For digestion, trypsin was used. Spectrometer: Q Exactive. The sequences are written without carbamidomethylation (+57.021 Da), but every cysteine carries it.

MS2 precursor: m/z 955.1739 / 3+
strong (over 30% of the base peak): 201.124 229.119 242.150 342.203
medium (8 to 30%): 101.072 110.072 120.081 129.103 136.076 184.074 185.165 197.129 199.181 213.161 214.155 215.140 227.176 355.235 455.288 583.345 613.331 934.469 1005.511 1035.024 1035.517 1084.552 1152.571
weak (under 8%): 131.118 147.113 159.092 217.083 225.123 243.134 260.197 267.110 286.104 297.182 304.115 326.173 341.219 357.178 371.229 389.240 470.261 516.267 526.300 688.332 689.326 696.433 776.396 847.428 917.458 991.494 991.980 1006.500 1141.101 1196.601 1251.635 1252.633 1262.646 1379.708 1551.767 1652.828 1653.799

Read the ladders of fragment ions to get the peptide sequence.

Taking the precursor at m/z 955.1739 with its charge of 3+, we get a neutral mass of 2862.500 Da.

y ladder as read from the C-terminus, with water plus a proton (19.018) as the base:
y1 147.113: +128.095 = K
y2 260.197: +113.084 = L/I
y3 389.240: +129.043 = E
y4 526.300: +137.060 = H
y5 613.331: +87.031 = S
y6 776.396: +163.065 = Y
y7 847.428: +71.032 = A
y8 934.469: +87.041 = S
y9 1005.511: +71.042 = A
y10 1152.571: +147.060 = F
y11 1251.635: +99.064 = V
y? 1551.767: +300.132 = possibly H + Y, or N + W (order not shown)
y? 1652.828: +101.061 = T
Between the last y ion and the whole peptide (MH+): 1210.68 = a gap (residues unknown)

b series (read from the N-terminus; start 1.007, a proton):
b2 229.119: +228.112 = possibly D + L/I, or E + V, or M + P (order not shown)
b3 342.203: +113.084 = L/I
b4 455.288: +113.085 = L/I
b5 583.345: +128.057 = Q
b6 696.433: +113.088 = L/I

Across the two ladders, b 696.433 to the complement of y 1652.828: 515.25 = a gap (residues unknown)

The steps fix [228.112]LLQL[515.25]T[300.132]VFASAYSHELK, where a mass stands for residues that they leave open. Mass does not tell L from I, so L stands for either.

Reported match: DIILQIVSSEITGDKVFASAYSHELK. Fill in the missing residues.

DI weighs 228.111, for the gap of 228.112.
VSSEI weighs 515.259, for the gap of 515.25.
GDK weighs 300.143, for the gap of 300.132.
Peptide mass: 2862.501 Da (calculated).

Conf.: secure, 99%
Peak assignments:
* 229.119 = b2+
* 201.124 = a2+
* 342.203 = b3+
* 242.150 = internal LQ
* 355.235 = internal ILQ
* 227.176 = internal II
* 1152.571 = y10+
* 129.103 = y1-H2O+
* 455.288 = b4+
* 199.181 = internal II-CO
* 213.161 = internal IV
* 1035.517 = y19++ iso1
* 1084.552 = y20++
* 185.165 = internal IV-CO
* 110.072 = imm(H)
* 934.469 = y8+
* 214.155 = internal LQ-CO
* 120.081 = imm(F)
* 101.072 = imm(Q)
* 613.331 = y5+
* 1005.511 = y9+
* 215.140 = internal IT
* 136.076 = imm(Y)
* 197.129 = internal IT-H2O
* 1035.024 = y19++
* 583.345 = b5+
* 1141.101 = y21++
* 526.300 = y4+
* 776.396 = y6+
* 1252.633 = y11+ iso1
* 1652.828 = y15+
* 1251.635 = y11+
* 147.113 = y1+
* 243.134 = internal EI
* 991.494 = y18++
* 260.197 = y2+
* 696.433 = b6+
* 286.104 = internal SSE-H2O
* 267.110 = internal HE
* 1551.767 = y14+
* 389.240 = y3+
* 371.229 = y3-H2O+
* 304.115 = internal SSE
* 341.219 = internal QIV
* 225.123 = internal EI-H2O
* 847.428 = y7+
* 217.083 = internal SE
* 1196.601 = y22-NH3++